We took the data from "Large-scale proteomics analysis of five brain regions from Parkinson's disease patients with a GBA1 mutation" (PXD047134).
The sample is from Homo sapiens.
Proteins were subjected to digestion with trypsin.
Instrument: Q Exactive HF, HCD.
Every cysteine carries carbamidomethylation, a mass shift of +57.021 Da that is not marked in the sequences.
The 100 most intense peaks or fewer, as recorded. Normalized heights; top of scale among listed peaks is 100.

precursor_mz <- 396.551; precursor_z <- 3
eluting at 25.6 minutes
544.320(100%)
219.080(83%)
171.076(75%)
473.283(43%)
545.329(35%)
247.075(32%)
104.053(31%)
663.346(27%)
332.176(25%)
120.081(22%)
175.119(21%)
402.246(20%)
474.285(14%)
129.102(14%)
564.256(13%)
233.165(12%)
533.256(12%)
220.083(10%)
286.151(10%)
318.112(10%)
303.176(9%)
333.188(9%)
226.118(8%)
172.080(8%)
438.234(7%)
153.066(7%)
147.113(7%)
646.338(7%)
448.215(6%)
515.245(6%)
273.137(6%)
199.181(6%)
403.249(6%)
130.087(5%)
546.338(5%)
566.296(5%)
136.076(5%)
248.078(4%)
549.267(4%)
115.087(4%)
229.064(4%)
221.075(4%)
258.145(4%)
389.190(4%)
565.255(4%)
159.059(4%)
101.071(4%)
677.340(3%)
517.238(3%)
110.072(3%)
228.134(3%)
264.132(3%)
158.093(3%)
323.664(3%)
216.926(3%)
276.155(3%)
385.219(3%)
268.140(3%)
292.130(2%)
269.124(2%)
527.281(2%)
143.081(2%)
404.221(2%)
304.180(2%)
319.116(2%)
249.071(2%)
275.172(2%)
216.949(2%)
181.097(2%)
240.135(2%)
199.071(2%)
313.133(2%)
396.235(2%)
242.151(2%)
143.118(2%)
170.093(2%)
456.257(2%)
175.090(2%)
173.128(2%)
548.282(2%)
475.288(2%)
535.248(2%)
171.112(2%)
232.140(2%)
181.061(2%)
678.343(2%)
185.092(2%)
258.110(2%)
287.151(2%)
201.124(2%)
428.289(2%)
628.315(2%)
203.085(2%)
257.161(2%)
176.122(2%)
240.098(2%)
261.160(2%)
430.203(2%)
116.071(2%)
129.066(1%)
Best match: KVTVTNPDTGR
Reliability: 0.90
PTMs: none; Formula: C49H86N16O18; From protein: Contactin-1 (CNTN1, Q12860); Protein positions: 756-766; Taxon: Homo sapiens; Observed mass: 1186.631 Da; Order taken from the database: K1-V4, T5-N6
Annotation: y1-NH3 at 158.093; y1 at 175.119; y1 isotope at 176.122; y2 at 232.140; y5-H2O++ at 264.132; y5++ at 273.137; y3 at 333.188; b4 at 428.289; y4-H2O at 430.203; y4 at 448.215